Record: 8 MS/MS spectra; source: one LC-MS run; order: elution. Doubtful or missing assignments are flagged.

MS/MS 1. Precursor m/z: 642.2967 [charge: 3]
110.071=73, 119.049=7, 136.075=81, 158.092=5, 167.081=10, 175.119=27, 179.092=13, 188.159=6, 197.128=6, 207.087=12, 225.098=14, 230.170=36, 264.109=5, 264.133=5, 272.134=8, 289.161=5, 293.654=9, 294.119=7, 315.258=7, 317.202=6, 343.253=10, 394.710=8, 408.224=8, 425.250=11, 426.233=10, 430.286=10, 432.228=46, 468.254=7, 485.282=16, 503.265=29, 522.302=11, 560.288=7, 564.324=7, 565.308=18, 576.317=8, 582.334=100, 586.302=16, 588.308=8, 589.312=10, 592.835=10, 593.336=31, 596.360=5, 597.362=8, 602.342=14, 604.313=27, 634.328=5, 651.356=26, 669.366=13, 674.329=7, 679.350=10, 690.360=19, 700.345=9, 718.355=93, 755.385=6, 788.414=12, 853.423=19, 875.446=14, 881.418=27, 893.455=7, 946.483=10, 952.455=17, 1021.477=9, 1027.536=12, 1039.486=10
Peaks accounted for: y1 +R (175.119), y2 +N (289.161), y4 +PV (485.282), y5 +P (582.334), b1 +(tmt)-S (317.202), b2 +D (432.228), b3 +A (503.265), b4 +T (604.313), b5 +N (718.355), b6 +Y (881.418), b7 +A (952.455), b8 +S (1039.486), y1-NH3 (158.092), y2-NH3 (272.134), y4-NH3 (468.254), y5-NH3 (565.308), y6-H3PO4 (651.356), y7-H3PO4 (788.414), y7-H3PO4++ (394.710), y8-H3PO4 (875.446), y9-H3PO4 (946.483), b4-H2O (586.302), b5-H2O (700.345), b8-H2O (1021.477), a4 (576.317), a5 (690.360), a6 (853.423), int PV (197.128), int SH-H2O (207.087), int SH (225.098), int PPVN (408.224), imm(H) (110.071), imm(Y) (136.075), tag ion (230.170)
Best match: (tmt)-SDATNYASHS(ph)PPVNR (confident)

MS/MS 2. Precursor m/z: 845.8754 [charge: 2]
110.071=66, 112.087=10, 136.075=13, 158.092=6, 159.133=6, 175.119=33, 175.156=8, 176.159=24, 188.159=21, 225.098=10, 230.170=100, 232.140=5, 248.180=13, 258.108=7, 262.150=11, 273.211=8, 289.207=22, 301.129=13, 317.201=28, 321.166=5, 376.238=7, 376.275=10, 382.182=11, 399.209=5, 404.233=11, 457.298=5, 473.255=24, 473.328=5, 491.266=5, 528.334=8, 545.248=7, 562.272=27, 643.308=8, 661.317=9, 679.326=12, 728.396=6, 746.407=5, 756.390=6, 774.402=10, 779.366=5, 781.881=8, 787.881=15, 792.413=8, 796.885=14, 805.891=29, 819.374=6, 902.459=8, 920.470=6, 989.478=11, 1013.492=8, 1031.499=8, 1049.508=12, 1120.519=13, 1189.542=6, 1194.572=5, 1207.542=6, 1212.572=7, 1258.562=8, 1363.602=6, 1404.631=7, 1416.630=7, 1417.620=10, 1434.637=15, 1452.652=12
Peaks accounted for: y1 +R (175.119), y2 +S (262.150), y3 +H (399.209), y4 +Y (562.272), y6 +QE (819.374), y8 +GL (989.478), y9 +M (1120.519), b1 +(tmt)-S (317.201), b2 +S (404.233), y1-NH3 (158.092), y3-NH3 (382.182), y4-NH3 (545.248), y10-H3PO4 (1189.542), b3-H3PO4 (473.255), b5-H3PO4 (661.317), b6-H3PO4 (774.402), b7-H3PO4 (902.459), b8-H3PO4 (1031.499), b9-H3PO4 (1194.572), a1 (289.207), a2 (376.238), prec-H3PO4++ (796.885), int HS (225.098), int QE (258.108), int YH (301.129), imm(H) (110.071), imm(R-NH3) (112.087), imm(Y) (136.075), tag ion (230.170)
Best match: (tmt)-SSS(ph)MGLQEYHSR (fairly confident)

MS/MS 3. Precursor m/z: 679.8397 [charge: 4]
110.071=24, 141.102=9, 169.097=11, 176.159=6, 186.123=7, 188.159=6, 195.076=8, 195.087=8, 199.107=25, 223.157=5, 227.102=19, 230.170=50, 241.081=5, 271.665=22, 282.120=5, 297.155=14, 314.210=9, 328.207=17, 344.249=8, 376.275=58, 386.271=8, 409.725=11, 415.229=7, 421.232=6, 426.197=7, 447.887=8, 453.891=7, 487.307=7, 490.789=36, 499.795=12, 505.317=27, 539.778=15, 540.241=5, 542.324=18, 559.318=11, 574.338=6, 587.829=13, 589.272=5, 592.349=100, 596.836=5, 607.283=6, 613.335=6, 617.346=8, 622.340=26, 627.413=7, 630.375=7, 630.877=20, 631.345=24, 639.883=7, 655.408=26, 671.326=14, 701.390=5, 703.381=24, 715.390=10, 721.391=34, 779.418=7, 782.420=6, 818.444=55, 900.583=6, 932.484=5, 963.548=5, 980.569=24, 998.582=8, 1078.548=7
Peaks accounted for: y1 +K(tmt) (376.275), y2 +E (505.317), y3 +S (592.349), y4 +E (721.391), y5 +P (818.444), y5++ (409.725), y6 +N (932.484), b1 +(tmt)-R (386.271), b7 (1078.548), b7++ (539.778), b10+++ +HGS (453.891), y2-H2O (487.307), y3-H2O (574.338), y4-H2O (703.381), b3-H3PO4 (542.324), b3-H3PO4++ (271.665), b4-H3PO4 (655.408), b4-H3PO4++ (328.207), b7-H3PO4 (980.569), b7-H3PO4++ (490.789), b8-H3PO4++ (559.318), b9-H3PO4++ (587.829), b10-H3PO4++ (631.345), b10-H2O++ (671.326), b12-H3PO4++ (715.390), b13-H3PO4++ (779.418), int PA-CO (141.102), int PA (169.097), int HG (195.087), int PE-CO (199.107), int PE (227.102), int HGS (282.120), int PAQ (297.155), int PAQE (426.197), int PAQEN (540.241), int PLDHGS (607.283), imm(H) (110.071), tag ion (230.170)
Best match: (tmt)-RSS(ph)LPLDHGSPAQENPESEK(tmt) (leaning); (tmt)-RS(ph)SLPLDHGSPAQENPESEK(tmt) (doubtful)
The peaks do not settle the modification site.

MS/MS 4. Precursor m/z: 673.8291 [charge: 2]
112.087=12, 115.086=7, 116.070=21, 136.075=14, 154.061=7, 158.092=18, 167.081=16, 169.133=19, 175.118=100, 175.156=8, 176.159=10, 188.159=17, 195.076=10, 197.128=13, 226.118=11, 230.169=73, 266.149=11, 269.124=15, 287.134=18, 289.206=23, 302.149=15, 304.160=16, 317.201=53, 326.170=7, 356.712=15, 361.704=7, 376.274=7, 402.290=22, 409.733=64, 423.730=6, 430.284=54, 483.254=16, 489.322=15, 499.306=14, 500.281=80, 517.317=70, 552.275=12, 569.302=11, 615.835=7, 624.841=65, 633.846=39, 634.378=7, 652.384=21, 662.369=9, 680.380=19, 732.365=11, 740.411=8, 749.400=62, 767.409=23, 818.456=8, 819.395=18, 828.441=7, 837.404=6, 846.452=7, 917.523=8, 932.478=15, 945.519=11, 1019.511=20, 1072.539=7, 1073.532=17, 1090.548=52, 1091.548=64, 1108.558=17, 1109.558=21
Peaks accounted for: y1 +R (175.118), y2 +E (304.160), y4 +PV (500.281), b1 +(tmt)-S (317.201), b2 +L (430.284), b3 +S (517.317), b4 +Y (680.380), y1-NH3 (158.092), y2-NH3 (287.134), y4-NH3 (483.254), y5-H3PO4 (569.302), y6-H3PO4 (732.365), y7-H3PO4 (819.395), y8-H3PO4 (932.478), b3-H2O (499.306), b4-H2O (662.369), b5-H3PO4 (749.400), b6-H3PO4 (846.452), b7-H3PO4 (945.519), a1 (289.206), a2 (402.290), a3 (489.322), a4 (652.384), prec-H3PO4++ (624.841), int PV-CO (169.133), int PV (197.128), int PVE (326.170), imm(R-NH3) (112.087), imm(Y) (136.075), tag ion (230.169)
Best match: (tmt)-SLSYS(ph)PVER (confident)

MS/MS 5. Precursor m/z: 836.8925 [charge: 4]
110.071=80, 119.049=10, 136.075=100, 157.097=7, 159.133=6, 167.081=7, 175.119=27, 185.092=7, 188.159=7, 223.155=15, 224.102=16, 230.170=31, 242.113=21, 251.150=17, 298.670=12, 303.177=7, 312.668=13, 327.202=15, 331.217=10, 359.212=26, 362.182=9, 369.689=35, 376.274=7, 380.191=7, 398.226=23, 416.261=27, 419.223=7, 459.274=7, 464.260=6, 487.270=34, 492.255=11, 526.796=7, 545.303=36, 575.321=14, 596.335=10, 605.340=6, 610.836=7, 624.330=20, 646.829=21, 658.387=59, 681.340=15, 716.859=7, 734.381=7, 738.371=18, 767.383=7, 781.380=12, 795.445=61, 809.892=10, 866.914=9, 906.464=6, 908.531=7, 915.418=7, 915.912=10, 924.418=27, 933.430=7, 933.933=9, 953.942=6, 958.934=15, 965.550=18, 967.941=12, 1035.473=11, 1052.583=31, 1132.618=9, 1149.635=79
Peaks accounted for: y1 +R (175.119), y2 +Q (303.177), y3 +L (416.261), y4 +E (545.303), y5 +L (658.387), y6 +H (795.445), y6++ (398.226), y7 +I (908.531), y8 +G (965.550), y9 +S (1052.583), y9++ (526.796), y10 +P (1149.635), y10++ (575.321), b1 +(tmt)-E (359.212), b2 +Q (487.270), b3 +H (624.330), b3++ (312.668), b4 +N (738.371), b4++ (369.689), b5++ +V (419.223), b9++ (646.829), y10-NH3 (1132.618), y19-H3PO4++ (1035.473), b6-H2O (906.464), b10-H3PO4++ (681.340), b11-H3PO4++ (716.859), b12-H3PO4++ (781.380), b13-H3PO4++ (809.892), b14-H3PO4++ (866.914), b15-H3PO4++ (924.418), b16-H3PO4++ (967.941), a1 (331.217), a2 (459.274), a3 (596.335), int SP-CO (157.097), int SP-H2O (167.081), int SP (185.092), int IH-CO (223.155), int PSG-H2O (224.102), int PSG (242.113), int IH (251.150), int HLE-H2O (362.182), int HLE (380.191), int PSGIH (492.255), int PSGIHL (605.340), imm(H) (110.071), imm(Y) (136.075), tag ion (230.170)
Best match: (tmt)-EQHNVSPRDS(ph)AEGNDSYPSGIHLELQR (fairly confident); (tmt)-EQHNVS(ph)PRDSAEGNDSYPSGIHLELQR (doubtful)
The peaks do not settle the modification site.

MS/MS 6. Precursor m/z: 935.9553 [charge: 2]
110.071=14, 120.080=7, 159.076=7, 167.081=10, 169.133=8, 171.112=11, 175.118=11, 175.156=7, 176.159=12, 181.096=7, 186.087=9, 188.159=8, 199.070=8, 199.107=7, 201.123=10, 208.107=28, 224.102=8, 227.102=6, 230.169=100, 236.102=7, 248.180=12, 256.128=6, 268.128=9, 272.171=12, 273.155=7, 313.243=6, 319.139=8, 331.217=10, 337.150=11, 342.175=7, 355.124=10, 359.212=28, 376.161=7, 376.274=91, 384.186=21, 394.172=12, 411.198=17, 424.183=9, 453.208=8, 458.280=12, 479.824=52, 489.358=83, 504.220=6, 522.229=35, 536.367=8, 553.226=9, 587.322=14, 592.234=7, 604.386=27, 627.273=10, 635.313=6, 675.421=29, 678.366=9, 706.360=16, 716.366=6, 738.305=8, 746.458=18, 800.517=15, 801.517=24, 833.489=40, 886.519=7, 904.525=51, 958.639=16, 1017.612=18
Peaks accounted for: y1 +K(tmt) (376.274), y2 +I (489.358), y3 +D (604.386), y4 +A (675.421), y5 +A (746.458), y6 +S (833.489), y7 +A (904.525), y8 +I (1017.612), y7-H2O (886.519), b2-H2O (199.070), int PTG (256.128), int PTGQ (384.186), tag ion (230.169)
Best match: (ac)-SSSS(ph)PTGQIASAADIK(tmt) (tentative); (ac)-SS(ph)SSPTGQIASAADIK(tmt) (doubtful); (ac)-S(ph)SSSPTGQIASAADIK(tmt) (doubtful); (ac)-SSSSPT(ph)GQIASAADIK(tmt) (doubtful)
The peaks do not settle the modification site.

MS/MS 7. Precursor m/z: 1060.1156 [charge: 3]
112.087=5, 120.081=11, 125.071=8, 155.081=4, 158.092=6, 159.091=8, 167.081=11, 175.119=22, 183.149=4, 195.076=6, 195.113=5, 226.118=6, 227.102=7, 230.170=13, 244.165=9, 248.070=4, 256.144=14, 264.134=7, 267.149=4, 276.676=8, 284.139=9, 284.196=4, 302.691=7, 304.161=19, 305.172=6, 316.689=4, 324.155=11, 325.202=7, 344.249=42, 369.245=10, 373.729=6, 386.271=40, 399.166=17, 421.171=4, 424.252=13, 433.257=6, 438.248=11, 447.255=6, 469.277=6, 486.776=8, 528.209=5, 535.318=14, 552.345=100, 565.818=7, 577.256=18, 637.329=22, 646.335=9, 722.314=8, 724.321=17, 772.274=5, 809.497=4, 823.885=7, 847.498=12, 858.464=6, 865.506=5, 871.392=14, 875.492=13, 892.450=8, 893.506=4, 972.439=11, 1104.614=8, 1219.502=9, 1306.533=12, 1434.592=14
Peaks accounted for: y1 +R (175.119), y2 +E (304.161), y5 +GSE (577.256), y6 +F (724.321), y7 +F (871.392), y8 +T (972.439), y10 +C(cam)S (1219.502), y11 +S (1306.533), y13 +GA (1434.592), b1 +(tmt)-R (386.271), y1-NH3 (158.092), b3-H3PO4 (552.345), b3-H3PO4++ (276.676), b4-H3PO4++ (325.202), b5-H3PO4++ (373.729), b6-H3PO4 (875.492), b6-H3PO4++ (438.248), b7-H3PO4++ (486.776), b9-H3PO4++ (637.329), b12-H3PO4++ (823.885), int PP (195.113), int PE (227.102), int SC(cam) (248.070), int PW-CO (256.144), int PW (284.139), int PPE (324.155), int PWD (399.166), int FGSE (421.171), int EPWD (528.209), int PPEPWD (722.314), int PWDEED (772.274), imm(R-NH3) (112.087), imm(F) (120.081), imm(W) (159.091), tag ion (230.170)
Best match: (tmt)-RPS(ph)PPEPWDEEDGASC(cam)STFFGSEER (confident)

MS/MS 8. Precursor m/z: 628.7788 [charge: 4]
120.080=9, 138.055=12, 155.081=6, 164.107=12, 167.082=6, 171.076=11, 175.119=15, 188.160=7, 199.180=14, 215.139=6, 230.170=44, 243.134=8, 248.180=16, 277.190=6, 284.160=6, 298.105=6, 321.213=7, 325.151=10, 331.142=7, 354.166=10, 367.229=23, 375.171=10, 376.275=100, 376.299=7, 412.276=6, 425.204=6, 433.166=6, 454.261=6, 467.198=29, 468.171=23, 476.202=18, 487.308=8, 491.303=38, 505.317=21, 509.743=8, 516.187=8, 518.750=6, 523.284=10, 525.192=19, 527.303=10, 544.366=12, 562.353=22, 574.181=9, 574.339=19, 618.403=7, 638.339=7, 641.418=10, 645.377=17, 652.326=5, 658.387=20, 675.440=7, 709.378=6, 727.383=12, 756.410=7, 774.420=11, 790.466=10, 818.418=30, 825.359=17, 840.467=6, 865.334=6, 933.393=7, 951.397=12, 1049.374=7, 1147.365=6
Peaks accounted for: y1 +K(tmt) (376.275), y2 +D (491.303), y3 +M(ox) (638.339), y4 +A (709.378), b1 +(tmt)-H (367.229), b2 +S (454.261), b5 +S(ph)ED (865.334), b5++ (433.166), b7 +S(ph)D (1147.365), b7++ (574.181), y3-CH4SO (574.339), y4-CH4SO (645.377), y5-CH4SO (774.420), b3-H3PO4 (523.284), b4-H3PO4 (652.326), b7-H3PO4 (1049.374), b7-H3PO4++ (525.192), tag ion (230.170)
Best match: (tmt)-HSS(ph)EDS(ph)DITSLIEAM(ox)DK(tmt) (fairly confident); (tmt)-HS(ph)SEDS(ph)DITSLIEAM(ox)DK(tmt) (doubtful)
The peaks do not settle the modification site.

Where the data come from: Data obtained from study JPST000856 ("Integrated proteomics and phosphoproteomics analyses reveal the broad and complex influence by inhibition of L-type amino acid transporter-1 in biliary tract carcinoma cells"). The sample was taken from Homo sapiens. Conditions of this sample: strain: KKU-100; material: biliary tract cancer cells; extract: IMAC phosphopeptide enrichment. Digestion enzyme: trypsin. The mass spectrometer was Q Exactive.